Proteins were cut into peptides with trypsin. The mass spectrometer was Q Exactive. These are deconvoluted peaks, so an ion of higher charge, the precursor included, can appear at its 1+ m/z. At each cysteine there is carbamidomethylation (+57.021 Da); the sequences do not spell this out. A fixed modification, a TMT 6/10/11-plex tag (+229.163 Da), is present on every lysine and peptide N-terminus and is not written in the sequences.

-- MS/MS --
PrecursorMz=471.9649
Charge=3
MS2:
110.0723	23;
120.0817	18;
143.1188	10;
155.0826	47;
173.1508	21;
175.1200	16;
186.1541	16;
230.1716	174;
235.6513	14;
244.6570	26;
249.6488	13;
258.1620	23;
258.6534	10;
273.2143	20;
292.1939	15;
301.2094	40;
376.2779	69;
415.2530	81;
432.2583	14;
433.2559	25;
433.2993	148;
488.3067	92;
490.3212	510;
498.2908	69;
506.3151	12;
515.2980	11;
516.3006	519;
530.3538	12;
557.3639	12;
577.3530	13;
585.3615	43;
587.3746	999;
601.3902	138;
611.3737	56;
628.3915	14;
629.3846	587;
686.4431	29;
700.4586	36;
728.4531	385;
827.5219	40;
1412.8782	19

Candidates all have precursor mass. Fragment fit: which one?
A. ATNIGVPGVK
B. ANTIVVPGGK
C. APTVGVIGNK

The answer is B, ANTIVVPGGK. How many b and y ions does each candidate match? 4 for A, 11 for B and 3 for C.

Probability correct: 0.99
Interpreted peaks:
ion	m/z
y1	376.28
y2	433.30
y3	490.32
y4	587.37
y5	686.44
b1	301.21
b2	415.25
b3	516.30
b4	629.38
b5	728.45
b6	827.52
b3-H2O	498.29
b4-H2O	611.37
a1	273.21
a3	488.31
a4	601.39
a5	700.46
int(PG)	155.08
cleaved tag	230.17